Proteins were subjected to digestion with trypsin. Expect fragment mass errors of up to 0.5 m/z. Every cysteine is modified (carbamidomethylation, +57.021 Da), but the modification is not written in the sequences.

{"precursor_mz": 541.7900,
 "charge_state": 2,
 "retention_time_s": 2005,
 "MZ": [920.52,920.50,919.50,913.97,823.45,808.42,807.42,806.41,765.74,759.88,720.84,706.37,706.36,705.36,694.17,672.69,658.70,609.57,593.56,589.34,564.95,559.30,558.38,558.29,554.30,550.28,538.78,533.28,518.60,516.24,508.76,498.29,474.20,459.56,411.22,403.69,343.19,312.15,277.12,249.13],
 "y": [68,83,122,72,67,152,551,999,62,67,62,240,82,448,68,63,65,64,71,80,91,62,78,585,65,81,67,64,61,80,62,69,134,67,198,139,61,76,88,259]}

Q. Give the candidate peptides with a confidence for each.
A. YLTFFVHR (secure, 99%)

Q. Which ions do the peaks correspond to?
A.
  249.13 a2
  277.12 b2
  312.15 y2
  403.69 y6++
  411.22 y3
  558.29 y4
  705.36 y5
  706.36 y5 M+1
  806.41 y6
  807.42 y6 M+1
  919.50 y7
  920.50 y7 M+1